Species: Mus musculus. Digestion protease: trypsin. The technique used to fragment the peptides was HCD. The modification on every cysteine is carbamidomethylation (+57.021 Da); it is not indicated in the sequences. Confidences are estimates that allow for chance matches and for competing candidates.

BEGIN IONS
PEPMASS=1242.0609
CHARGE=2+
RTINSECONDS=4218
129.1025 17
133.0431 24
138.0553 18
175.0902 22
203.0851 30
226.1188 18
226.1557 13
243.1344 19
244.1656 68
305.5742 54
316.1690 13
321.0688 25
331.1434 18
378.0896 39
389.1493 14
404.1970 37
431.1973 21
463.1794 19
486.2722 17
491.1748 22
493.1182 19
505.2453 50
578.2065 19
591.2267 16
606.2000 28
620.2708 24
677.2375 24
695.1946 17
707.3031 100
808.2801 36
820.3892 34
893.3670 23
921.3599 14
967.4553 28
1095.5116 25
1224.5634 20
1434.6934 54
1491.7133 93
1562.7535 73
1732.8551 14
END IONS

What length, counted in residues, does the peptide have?
Residue count: 22.

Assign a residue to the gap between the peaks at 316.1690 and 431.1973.
With a residue mass of 115.0269, aspartate (D) matches the gap of 115.0283.

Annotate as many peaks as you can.
y2+ at 244.1656; y3+ at 404.1970; y4+ at 505.2453; y5+ at 620.2708; y6+ at 707.3031; y7+ at 820.3892; y8+ at 967.4553; y9+ at 1095.5116; y10+ at 1224.5634; y12+ at 1434.6934; y13+ at 1491.7133; y14+ at 1562.7535; y16+ at 1732.8551; b2+ at 203.0851; b3+ at 316.1690; b4+ at 431.1973; b5+ at 591.2267; b7+ at 808.2801; b8+ at 921.3599; y1-H2O+ at 129.1025; y2-H2O+ at 226.1557; a2+ at 175.0902; a8+ at 893.3670; AGP internal at 226.1188; LE internal at 243.1344; CC internal at 321.0688; CGI internal at 331.1434; CCG internal at 378.0896; LDC internal at 389.1493; CCGI internal at 491.1748; DCCG internal at 493.1182; imm. C(cam) at 133.0431

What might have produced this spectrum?
MALDCCGIAGPLEQFISDTCPK, probability 0.99

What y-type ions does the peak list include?
y2, y3, y4, y5, y6, y7, y8, y9, y10, y12, y13, y14 and y16.

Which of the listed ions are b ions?
b2, b3, b4, b5, b7 and b8.